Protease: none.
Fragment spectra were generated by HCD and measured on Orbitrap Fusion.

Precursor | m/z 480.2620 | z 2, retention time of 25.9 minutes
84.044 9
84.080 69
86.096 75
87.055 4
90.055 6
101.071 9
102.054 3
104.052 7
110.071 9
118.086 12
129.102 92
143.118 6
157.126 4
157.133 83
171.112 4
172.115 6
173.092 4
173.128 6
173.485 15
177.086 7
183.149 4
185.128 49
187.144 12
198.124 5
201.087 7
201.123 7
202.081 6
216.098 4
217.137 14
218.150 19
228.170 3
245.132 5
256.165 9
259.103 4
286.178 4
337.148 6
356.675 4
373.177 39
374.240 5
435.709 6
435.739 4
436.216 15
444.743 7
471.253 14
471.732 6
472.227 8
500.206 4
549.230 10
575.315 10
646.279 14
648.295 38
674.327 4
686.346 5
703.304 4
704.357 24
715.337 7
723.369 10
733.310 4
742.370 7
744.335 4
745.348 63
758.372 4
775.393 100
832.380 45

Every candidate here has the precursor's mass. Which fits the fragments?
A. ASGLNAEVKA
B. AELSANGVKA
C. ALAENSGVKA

The answer is C, ALAENSGVKA.

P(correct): 99%
Peak annotations: 84.044 -> imm(E-H2O); 84.080 -> imm(K-NH3); 86.096 -> imm(L/I); 87.055 -> imm(N); 90.055 -> y1+; 102.054 -> imm(E); 157.133 -> a2+; 173.092 -> int. AE-CO; 185.128 -> b2+; 201.087 -> int. AE; 201.123 -> y2-NH3+; 202.081 -> int. NS; 218.150 -> y2+; 228.170 -> a3+; 256.165 -> b3+; 259.103 -> int. NSG; 374.240 -> y4+; 435.739 -> b9++; 444.743 -> y9++; 471.253 -> precursor-H2O++; 575.315 -> y6+; 686.346 -> y7-H2O+; 704.357 -> y7+; 742.370 -> b8+; 758.372 -> y8-NH3+; 775.393 -> y8+